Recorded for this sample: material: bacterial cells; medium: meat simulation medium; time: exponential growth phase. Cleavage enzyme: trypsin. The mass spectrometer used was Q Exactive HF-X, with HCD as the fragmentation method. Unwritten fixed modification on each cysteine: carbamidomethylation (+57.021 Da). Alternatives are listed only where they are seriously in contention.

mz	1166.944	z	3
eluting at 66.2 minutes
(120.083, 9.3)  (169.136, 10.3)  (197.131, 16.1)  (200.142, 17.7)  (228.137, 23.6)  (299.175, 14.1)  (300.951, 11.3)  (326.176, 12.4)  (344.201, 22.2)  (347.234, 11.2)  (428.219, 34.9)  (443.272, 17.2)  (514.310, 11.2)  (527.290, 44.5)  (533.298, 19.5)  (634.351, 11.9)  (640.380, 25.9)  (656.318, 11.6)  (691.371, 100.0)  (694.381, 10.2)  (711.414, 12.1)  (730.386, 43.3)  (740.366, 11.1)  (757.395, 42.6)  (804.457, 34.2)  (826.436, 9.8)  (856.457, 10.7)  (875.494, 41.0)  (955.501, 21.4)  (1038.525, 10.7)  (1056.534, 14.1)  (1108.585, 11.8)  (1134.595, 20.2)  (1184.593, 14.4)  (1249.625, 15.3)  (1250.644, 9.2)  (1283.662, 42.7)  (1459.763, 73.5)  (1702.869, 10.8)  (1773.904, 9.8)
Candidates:
1. NIAEVIADETQVPVFVANEPLDCVAIGTGESLK (confidence 99%)
Modified residues: only the fixed ones; Monoisotopic mass: 3497.7600 Da; Share of listed intensity explained: 87%; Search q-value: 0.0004; Protein's organism: Carnobacterium maltaromaticum; Observed mass: 3497.810 Da; Order not shown by the fragments: N1-I2, E9-T10, P13-V16, A17-E19, P20-L21, C23-V24, G29-E30, S31-K33
Ions assigned:
(120.083, 9.3)[immonium F]  (169.136, 10.3)[internal VP-CO]  (197.131, 16.1)[internal VP]  (200.142, 17.7)[a2]  (228.137, 23.6)[b2]  (299.175, 14.1)[b3]  (300.951, 11.3)[n/a]  (326.176, 12.4)[internal PLD]  (344.201, 22.2)[internal PVF]  (347.234, 11.2)[y3]  (428.219, 34.9)[b4]  (443.272, 17.2)[internal VPVF]  (514.310, 11.2)[internal PVFVA]  (527.290, 44.5)[b5]  (533.298, 19.5)[y5]  (634.351, 11.9)[y6]  (640.380, 25.9)[b6]  (656.318, 11.6)[internal PLDCVA]  (691.371, 100.0)[y7]  (694.381, 10.2)[b7-NH3]  (711.414, 12.1)[b7]  (730.386, 43.3)[y14++]  (740.366, 11.1)[n/a]  (757.395, 42.6)[n/a]  (804.457, 34.2)[y8]  (826.436, 9.8)[b8]  (856.457, 10.7)[n/a]  (875.494, 41.0)[y9]  (955.501, 21.4)[n/a]  (1038.525, 10.7)[b10-H2O]  (1056.534, 14.1)[b10]  (1108.585, 11.8)[y21++]  (1134.595, 20.2)[y11]  (1184.593, 14.4)[b11]  (1249.625, 15.3)[y12]  (1250.644, 9.2)[n/a]  (1283.662, 42.7)[b12]  (1459.763, 73.5)[y14]  (1702.869, 10.8)[n/a]  (1773.904, 9.8)[y17]